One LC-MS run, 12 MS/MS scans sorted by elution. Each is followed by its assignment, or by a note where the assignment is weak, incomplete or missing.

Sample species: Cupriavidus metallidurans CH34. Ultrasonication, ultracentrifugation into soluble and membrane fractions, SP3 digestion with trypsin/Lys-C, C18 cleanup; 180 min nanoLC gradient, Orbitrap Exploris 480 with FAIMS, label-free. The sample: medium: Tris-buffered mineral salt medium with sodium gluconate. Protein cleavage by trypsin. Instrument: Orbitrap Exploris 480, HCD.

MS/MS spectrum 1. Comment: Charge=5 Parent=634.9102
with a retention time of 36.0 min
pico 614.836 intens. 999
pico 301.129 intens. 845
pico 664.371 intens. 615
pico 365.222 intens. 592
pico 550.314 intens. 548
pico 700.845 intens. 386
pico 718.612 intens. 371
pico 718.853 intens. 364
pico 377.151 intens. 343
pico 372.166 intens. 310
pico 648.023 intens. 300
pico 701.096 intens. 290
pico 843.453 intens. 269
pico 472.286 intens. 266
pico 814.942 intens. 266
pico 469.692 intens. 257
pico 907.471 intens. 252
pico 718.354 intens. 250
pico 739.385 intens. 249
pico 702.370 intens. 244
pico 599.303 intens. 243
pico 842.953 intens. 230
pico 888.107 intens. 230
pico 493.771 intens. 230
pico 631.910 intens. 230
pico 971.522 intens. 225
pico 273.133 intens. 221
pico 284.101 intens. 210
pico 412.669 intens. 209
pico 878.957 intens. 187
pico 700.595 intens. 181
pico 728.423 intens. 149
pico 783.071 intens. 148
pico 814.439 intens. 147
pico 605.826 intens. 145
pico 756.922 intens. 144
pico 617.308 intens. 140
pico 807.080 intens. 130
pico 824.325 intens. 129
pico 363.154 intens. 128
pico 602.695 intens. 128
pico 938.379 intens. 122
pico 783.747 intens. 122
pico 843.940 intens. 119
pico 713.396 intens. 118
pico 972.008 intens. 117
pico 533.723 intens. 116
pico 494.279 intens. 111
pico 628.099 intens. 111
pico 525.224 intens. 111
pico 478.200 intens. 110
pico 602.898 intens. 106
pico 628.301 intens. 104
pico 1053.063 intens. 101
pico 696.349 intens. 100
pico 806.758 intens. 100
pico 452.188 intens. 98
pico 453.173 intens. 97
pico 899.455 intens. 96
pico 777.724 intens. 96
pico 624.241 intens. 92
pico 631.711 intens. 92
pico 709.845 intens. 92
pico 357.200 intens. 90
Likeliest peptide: YHAHDEANQYKEGDK(cam)VEIQETRPLSR (moderate) / YHAHDEANQYK(cam)EGDKVEIQETRPLSR (very low)
Precursor neutral mass: 3169.515 Da
Fragment matches, taking the likeliest candidate:
- 273.13: a2+
- 301.13: b2+
- 365.22: y6++
- 372.17: b3+
- 377.15: b6++
- 412.67: b7++
- 453.17: int. AHDE
- 469.69: b8++
- 472.29: y4+
- 493.77: y8++
- 533.72: b9++
- 550.31: y9++
- 605.83: y10-H2O++
- 614.84: y10++
- 648.02: y16+++
- 664.37: y11++
- 702.37: y17+++
- 756.92: y12++
- 783.07: y19+++
- 806.76: y20+++
- 814.44: y13++
- 814.94: y13++ M+1
- 824.33: b7+
- 842.95: y14++
- 843.45: y14++ M+1
- 888.11: y22+++
- 907.47: y15++
- 938.38: b8+
- 971.52: y16++
- 1053.06: y17++

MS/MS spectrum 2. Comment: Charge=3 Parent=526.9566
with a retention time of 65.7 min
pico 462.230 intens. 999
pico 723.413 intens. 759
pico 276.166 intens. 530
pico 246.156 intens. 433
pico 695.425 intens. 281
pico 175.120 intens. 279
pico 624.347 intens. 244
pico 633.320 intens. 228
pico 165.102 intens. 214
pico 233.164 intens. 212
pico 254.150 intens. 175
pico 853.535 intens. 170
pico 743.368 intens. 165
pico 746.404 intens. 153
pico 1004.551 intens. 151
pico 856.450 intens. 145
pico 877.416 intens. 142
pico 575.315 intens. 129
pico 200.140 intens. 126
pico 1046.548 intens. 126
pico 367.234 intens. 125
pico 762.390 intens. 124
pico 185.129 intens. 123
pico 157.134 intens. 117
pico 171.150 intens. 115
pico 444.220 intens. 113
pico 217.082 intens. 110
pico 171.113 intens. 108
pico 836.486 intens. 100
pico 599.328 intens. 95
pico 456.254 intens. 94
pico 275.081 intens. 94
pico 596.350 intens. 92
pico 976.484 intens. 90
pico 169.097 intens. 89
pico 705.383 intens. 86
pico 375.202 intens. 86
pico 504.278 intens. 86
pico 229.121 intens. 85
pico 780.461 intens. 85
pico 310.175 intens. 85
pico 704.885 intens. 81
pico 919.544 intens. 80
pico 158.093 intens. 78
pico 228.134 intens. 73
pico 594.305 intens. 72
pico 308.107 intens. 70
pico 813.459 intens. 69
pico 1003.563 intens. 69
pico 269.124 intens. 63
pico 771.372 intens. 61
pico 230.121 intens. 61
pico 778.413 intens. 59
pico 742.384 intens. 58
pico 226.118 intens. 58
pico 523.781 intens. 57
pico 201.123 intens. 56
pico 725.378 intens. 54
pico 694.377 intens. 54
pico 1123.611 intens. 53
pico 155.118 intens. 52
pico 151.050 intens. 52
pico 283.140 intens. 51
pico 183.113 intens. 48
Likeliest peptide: AVERPAVIN(-nh3)AISEAR (moderate)
Precursor neutral mass: 1577.848 Da
Fragment matches:
- 157.13: int. AI-CO
- 158.09: y1-NH3+
- 169.10: int. PA
- 171.11: b2+
- 175.12: y1+
- 183.11: int. IS-H2O
- 185.13: int. AI
- 201.12: int. IS
- 217.08: int. SE
- 246.16: y2+
- 310.18: int. VIN(-nh3)
- 375.20: y3+
- 444.22: y4-H2O+
- 456.25: b4+
- 462.23: y4+
- 575.32: y5+
- 596.35: a6+
- 624.35: b6+
- 704.89: y13++
- 705.38: y13++ M+1
- 723.41: b7+
- 743.37: y7+
- 856.45: y8+
- 1004.55: b10+
- 1123.61: y11+

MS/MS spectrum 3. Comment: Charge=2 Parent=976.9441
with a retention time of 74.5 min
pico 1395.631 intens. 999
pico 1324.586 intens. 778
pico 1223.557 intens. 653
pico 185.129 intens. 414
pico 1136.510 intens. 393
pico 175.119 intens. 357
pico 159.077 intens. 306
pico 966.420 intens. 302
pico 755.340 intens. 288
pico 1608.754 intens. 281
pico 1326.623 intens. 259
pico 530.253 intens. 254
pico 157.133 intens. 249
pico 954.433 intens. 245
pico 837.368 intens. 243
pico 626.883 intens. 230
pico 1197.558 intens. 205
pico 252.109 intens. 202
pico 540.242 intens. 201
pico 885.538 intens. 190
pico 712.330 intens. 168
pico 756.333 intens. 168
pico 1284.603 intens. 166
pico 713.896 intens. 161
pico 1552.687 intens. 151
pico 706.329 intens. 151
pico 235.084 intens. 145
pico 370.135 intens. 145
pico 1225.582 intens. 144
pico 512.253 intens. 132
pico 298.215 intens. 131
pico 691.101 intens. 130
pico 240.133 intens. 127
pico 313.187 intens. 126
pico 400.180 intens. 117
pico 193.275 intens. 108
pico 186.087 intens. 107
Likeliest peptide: ASN(deam)AGGVATSGLEMSQNAMR (high)
Formula: C76H129N25O31S2 | Calculated monoisotopic mass: 1951.8728 Da | Source protein: Glutamate dehydrogenase (gdhA, Q1LD03) | Protein positions: 385-404 | Taxon: Cupriavidus metallidurans | Precursor neutral mass: 1951.874 Da
Fragment matches:
- 159.08: b2+
- 175.12: y1+
- 186.09: int. NA
- 540.24: b7-H2O+
- 706.33: y6+
- 712.33: b9-H2O+
- 837.37: y7+
- 966.42: y8+
- 1136.51: y10+
- 1223.56: y11+
- 1324.59: y12+
- 1395.63: y13+
- 1608.75: y16+

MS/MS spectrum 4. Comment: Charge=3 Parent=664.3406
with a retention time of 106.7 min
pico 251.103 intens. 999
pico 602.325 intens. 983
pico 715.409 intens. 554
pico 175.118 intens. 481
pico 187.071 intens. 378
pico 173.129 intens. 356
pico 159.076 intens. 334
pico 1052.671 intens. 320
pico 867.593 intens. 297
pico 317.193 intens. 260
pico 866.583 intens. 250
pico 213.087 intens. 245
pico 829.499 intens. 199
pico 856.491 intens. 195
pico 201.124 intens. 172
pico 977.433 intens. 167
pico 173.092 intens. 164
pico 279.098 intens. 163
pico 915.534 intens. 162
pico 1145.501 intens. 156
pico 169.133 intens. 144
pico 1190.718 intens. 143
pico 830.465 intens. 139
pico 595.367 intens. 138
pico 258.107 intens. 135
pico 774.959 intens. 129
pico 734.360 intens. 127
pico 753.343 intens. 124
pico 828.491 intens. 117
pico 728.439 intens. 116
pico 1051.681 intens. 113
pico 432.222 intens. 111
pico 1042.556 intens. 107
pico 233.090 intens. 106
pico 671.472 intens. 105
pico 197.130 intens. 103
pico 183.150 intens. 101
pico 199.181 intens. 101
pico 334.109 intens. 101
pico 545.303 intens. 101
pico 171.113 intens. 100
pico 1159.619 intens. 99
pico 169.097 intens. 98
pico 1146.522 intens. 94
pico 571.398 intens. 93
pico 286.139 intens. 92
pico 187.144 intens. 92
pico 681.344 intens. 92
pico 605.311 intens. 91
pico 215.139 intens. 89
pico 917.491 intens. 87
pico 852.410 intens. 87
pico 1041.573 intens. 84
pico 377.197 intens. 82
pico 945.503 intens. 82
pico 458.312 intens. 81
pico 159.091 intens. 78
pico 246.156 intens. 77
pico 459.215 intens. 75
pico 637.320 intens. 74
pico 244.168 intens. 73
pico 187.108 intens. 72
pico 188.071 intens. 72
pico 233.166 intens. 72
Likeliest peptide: DAAN(deam)DKPTYVSLLGLDAAR (high)
Formula: C86H139N23O31 | Calculated monoisotopic mass: 1990.0007 Da | Source protein: Geranyltranstransferase (ispA, Q1LK33) | Protein positions: 240-258 | Taxon: Cupriavidus metallidurans | Precursor neutral mass: 1990.000 Da
Fragment matches:
- 159.08: a2+
- 175.12: y1+
- 187.07: b2+
- 246.16: y2+
- 258.11: b3+
- 286.14: int. GLD
- 317.19: y3+
- 432.22: y4+
- 545.30: y5+
- 602.33: y6+
- 715.41: y7+
- 828.49: y8+
- 915.53: y9+
- 977.43: b9+
- 1145.50: b11-H2O+

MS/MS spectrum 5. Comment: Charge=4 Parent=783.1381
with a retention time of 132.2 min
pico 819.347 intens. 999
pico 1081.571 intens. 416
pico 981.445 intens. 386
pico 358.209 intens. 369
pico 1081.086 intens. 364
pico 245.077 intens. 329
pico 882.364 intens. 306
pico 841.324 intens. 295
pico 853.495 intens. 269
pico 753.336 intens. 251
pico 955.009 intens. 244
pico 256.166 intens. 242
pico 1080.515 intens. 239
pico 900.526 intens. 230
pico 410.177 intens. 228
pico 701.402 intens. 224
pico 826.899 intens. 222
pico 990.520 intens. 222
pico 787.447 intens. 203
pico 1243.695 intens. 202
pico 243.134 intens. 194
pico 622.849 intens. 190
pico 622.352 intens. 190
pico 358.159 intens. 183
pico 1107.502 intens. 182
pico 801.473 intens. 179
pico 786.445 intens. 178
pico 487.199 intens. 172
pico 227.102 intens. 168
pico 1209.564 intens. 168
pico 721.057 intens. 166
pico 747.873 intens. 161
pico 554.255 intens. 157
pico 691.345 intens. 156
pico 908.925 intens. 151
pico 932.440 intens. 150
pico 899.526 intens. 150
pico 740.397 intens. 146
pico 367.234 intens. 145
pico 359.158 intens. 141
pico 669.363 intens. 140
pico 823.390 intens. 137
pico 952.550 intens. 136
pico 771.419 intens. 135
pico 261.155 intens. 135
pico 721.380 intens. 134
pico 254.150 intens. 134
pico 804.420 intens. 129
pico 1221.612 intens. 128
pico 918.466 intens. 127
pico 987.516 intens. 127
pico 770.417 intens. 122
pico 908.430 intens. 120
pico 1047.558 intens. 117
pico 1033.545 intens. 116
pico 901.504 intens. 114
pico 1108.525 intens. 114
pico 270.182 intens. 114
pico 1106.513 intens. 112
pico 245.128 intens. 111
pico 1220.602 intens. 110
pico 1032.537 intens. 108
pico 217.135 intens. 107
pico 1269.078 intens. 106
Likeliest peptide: LGIPVIGVVDTNHSPEGIDYVIPGNDDSSK with a sodium ion in place of a proton (+21.982 Da); the site is not settled (low)
Precursor neutral mass: 3128.523 Da
Fragment matches:
- 410.18: y8++
- 819.35: y8+
- 932.44: y9+
- 1269.08: y24++

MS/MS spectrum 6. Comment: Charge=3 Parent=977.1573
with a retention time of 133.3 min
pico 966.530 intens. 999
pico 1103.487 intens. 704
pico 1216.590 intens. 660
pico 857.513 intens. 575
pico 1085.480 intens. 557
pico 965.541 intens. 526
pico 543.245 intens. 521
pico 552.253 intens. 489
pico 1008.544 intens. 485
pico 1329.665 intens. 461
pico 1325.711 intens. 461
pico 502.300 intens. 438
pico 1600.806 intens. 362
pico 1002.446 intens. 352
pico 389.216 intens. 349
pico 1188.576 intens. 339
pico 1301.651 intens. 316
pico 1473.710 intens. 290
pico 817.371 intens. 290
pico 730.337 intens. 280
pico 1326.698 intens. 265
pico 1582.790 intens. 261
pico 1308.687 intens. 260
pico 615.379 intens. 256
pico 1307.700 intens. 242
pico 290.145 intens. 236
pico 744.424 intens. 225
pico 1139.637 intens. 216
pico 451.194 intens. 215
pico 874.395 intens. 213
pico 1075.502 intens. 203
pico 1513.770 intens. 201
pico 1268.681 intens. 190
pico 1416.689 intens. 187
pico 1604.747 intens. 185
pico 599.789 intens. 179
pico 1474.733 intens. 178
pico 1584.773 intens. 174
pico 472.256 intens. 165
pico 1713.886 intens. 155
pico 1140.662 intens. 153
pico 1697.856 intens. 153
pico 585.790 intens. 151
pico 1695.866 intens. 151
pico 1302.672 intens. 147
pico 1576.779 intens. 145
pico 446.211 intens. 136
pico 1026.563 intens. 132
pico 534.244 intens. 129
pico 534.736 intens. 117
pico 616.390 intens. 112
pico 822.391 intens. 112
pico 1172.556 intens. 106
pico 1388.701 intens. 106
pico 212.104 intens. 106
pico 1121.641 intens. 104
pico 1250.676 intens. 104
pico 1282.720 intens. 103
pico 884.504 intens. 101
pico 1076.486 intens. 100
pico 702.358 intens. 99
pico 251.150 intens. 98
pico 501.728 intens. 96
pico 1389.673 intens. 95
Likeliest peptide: VRTDEESGQTIISGM(ox)GELH(ox)LEILVDR (moderate)
Precursor neutral mass: 2928.450 Da
Fragment matches:
- 290.15: y2+
- 389.22: y3+
- 472.26: b4+
- 501.73: b9++
- 502.30: y4+
- 543.25: b10-H2O++
- 552.25: b10++
- 599.79: b11-H2O++
- 615.38: y5+
- 730.34: b6+
- 744.42: y6+
- 817.37: b7+
- 857.51: y7+
- 874.40: b8+
- 1002.45: b9+
- 1075.50: a10+
- 1085.48: b10-H2O+
- 1103.49: b10+
- 1216.59: b11+
- 1329.67: b12+
- 1388.70: a13+
- 1416.69: b13+
- 1473.71: b14+
- 1513.77: y13+
- 1582.79: y14-H2O+
- 1600.81: y14+
- 1695.87: y15-H2O+
- 1713.89: y15+

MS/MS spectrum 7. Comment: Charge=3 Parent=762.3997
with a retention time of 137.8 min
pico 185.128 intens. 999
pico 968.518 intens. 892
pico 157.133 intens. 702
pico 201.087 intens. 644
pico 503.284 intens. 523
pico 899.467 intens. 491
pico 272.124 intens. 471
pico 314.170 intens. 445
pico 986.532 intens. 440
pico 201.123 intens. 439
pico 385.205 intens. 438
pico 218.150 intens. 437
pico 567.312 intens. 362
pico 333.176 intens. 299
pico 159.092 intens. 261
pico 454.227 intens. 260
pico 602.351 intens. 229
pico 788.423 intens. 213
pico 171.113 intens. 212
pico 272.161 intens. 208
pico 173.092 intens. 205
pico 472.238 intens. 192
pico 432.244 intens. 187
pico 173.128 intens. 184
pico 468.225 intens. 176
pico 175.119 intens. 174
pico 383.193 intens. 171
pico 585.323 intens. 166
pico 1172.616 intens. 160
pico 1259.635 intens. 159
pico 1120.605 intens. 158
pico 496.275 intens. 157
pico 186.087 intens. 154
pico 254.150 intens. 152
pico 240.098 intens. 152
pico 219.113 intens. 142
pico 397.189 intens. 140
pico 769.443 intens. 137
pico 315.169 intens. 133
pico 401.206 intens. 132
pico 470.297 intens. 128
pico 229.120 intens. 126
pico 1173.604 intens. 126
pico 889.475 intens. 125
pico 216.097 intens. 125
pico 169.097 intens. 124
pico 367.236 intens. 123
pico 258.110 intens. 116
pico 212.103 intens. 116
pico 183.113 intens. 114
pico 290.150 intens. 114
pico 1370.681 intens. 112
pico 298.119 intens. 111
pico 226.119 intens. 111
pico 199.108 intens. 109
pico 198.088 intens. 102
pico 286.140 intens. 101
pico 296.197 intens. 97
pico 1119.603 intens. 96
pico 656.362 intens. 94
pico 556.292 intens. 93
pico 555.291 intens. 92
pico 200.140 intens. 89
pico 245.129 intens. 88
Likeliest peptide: unassigned
Precursor neutral mass: 2284.177 Da

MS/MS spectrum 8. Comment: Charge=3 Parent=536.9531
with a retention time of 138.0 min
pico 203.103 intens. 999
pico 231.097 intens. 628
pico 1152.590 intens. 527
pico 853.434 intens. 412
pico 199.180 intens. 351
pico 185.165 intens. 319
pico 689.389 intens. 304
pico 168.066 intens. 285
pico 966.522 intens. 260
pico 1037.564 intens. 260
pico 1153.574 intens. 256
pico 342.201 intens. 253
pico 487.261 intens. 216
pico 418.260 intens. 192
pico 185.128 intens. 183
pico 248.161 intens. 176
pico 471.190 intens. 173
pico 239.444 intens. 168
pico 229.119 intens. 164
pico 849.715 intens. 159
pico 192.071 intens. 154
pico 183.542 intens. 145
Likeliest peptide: TELIDAIAAGVDGLTK and a sodium ion in place of a proton (+21.982 Da), position not fixed by the fragments (low)
Precursor neutral mass: 1607.837 Da
Fragment matches:
- 185.13: int. AI
- 203.10: a2+
- 229.12: int. ID
- 231.10: b2+
- 248.16: y2+
- 342.20: int. LID
- 418.26: y4+
- 853.43: y9+
- 966.52: y10+
- 1037.56: y11+
- 1152.59: y12+

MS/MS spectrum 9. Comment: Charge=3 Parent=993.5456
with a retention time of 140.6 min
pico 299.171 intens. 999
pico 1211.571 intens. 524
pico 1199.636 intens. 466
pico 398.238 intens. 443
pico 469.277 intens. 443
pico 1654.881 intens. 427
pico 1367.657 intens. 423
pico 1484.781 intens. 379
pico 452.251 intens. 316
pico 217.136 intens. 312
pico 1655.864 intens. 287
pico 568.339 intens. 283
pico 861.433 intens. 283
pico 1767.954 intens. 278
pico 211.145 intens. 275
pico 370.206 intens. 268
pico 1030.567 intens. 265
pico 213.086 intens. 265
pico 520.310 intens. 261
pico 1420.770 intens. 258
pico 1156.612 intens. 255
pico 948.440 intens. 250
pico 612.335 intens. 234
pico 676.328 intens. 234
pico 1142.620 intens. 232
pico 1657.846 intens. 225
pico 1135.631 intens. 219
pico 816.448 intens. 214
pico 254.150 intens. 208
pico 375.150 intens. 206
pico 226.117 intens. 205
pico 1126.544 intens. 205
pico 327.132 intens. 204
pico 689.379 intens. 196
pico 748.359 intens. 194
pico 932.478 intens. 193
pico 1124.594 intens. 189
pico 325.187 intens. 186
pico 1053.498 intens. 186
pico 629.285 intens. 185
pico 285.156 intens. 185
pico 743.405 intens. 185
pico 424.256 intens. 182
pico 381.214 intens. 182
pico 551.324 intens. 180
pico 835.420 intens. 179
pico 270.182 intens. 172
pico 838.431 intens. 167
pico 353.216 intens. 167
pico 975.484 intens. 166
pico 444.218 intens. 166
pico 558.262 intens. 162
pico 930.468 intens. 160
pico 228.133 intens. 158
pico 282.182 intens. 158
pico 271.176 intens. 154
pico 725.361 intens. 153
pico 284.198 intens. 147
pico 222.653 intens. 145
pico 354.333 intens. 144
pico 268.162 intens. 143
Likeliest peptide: ANLVAVVTN(deam)GTAVLGLGDIGPLAGKPVM(ox)EGK (high)
Formula: C131H224N34O42S | Calculated monoisotopic mass: 2977.6158 Da | Source protein: NADP-dependent fused malic enzyme oxidoreductase phosphotransacetylase (maeB, Q1LQ12) | Protein positions: 80-110 | Taxon: Cupriavidus metallidurans | Precursor neutral mass: 2977.615 Da
Fragment matches:
- 228.13: int. GLG
- 268.16: int. IGP
- 270.18: int. VAV
- 271.18: a3+
- 282.18: int. PLA
- 284.20: int. LVA
- 299.17: b3+
- 375.15: int. TN(deam)GT
- 381.21: b4-NH3+
- 398.24: b4+
- 452.25: b5-NH3+
- 469.28: b5+
- 551.32: b6-NH3+
- 568.34: b6+
- 612.34: y6-CH4SO+
- 676.33: y6+
- 861.43: y8+
- 932.48: y9+
- 1124.59: y11-H2O+
- 1142.62: y11+
- 1156.61: y24++
- 1199.64: y12+
- 1420.77: y15-CH4SO+
- 1484.78: y15+
- 1654.88: y17+
- 1767.95: y18+

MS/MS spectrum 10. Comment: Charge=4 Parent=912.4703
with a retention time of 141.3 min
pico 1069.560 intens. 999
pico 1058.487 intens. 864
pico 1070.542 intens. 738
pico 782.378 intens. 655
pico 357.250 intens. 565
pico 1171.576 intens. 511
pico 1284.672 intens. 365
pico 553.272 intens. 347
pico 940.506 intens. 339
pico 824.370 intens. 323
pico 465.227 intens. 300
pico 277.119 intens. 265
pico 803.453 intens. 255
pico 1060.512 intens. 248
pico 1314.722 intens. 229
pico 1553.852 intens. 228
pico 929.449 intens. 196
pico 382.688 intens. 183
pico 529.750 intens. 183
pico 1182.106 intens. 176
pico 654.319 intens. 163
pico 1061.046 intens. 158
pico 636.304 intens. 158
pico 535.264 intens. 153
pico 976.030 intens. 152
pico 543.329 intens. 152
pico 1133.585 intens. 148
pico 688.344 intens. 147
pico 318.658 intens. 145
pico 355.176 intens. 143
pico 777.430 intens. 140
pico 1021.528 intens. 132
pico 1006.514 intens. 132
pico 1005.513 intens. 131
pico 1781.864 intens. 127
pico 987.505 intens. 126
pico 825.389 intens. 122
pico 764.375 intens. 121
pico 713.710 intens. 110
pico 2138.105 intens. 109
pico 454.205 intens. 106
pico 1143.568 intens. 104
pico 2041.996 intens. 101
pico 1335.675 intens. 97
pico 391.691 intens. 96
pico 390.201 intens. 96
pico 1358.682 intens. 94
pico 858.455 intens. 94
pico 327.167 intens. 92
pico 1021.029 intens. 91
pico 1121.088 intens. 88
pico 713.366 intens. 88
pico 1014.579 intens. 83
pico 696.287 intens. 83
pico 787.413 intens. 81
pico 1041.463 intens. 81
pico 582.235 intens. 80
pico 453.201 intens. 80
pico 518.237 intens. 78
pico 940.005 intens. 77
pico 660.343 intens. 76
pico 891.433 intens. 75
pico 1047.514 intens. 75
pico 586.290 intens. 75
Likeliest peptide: HGATSVTQFELLPQPPEEENKPLVW(ox)PYWPIK (moderate)
Precursor neutral mass: 3645.852 Da
Fragment matches:
- 277.12: int. FE
- 318.66: b7-H2O++
- 357.25: y3+
- 382.69: b8-H2O++
- 390.20: int. FEL
- 391.69: b8++
- 453.20: int. PPEE
- 454.21: b5+
- 465.23: b9++
- 529.75: b10++
- 535.26: b6-H2O+
- 543.33: y4+
- 553.27: b6+
- 586.29: b11++
- 636.30: b7-H2O+
- 654.32: b7+
- 696.29: int. PPEEEN
- 713.37: y17+++
- 764.38: b8-H2O+
- 782.38: b8+
- 803.45: y6+
- 929.45: b9+
- 1005.51: y7+
- 1006.51: y7+ M+1
- 1021.03: y16++
- 1021.53: y16++ M+1
- 1041.46: b10-NH3+
- 1058.49: b10+
- 1061.05: y17-NH3++
- 1069.56: y17++
- 1133.59: y18++
- 1171.58: b11+
- 1182.11: y19++
- 1284.67: b12+
- 1314.72: y10+
- 2138.11: y17+

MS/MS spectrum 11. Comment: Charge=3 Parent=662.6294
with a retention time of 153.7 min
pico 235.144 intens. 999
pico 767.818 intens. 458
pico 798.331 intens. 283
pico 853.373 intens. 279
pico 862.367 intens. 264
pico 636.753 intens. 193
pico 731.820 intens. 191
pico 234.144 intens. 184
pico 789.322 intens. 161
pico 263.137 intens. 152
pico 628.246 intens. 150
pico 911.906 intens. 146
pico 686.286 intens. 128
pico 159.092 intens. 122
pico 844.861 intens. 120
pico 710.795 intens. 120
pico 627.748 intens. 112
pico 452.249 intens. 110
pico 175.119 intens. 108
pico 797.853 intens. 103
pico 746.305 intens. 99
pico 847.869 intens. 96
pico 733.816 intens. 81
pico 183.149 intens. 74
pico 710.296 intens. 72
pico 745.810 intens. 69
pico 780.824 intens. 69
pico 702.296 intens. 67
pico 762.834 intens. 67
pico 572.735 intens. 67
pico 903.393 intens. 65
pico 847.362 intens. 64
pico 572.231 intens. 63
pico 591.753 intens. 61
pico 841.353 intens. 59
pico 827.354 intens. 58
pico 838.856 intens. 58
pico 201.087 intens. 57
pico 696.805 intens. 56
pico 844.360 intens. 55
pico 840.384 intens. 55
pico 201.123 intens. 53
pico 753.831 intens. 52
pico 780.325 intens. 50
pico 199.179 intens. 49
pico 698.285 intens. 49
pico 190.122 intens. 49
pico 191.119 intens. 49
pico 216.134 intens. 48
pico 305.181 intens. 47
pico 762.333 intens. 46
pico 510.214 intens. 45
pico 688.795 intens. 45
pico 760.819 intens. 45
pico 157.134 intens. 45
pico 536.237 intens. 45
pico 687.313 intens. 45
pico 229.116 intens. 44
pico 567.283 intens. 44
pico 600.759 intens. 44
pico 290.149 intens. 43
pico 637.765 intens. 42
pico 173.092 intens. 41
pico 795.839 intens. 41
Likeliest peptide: unknown
Precursor neutral mass: 1984.866 Da

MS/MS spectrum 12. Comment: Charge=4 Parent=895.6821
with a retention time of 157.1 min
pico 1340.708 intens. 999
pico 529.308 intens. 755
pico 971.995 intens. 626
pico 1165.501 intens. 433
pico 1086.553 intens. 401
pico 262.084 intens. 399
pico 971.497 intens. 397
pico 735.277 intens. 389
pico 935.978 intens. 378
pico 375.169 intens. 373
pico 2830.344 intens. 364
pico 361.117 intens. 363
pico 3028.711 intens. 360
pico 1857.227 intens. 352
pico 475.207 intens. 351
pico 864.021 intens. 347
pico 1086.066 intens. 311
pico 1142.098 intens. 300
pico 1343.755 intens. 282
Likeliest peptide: M(ox)NLEC(cam)AITSEMLDIAC(cam)EIKPQDVC(cam)LVPEKR isolated at M+1 (high)
Formula: C149H252N40O51S5 | Calculated monoisotopic mass: 3577.6959 Da | Source protein: Pyridoxine 5'-phosphate synthase (pdxJ, Q1LKN4) | Protein positions: 75-104 | Taxon: Cupriavidus metallidurans | Precursor neutral mass: 3578.699 Da (M+1 peak)
Fragment matches:
- 262.08: b2+
- 361.12: int. EC(cam)A
- 375.17: b3+
- 529.31: y4+
- 735.28: b6+
- 935.98: y15++
- 971.50: y16++
- 972.00: y16++ M+1
- 1142.10: y19++
- 1165.50: b10+
- 1340.71: y11+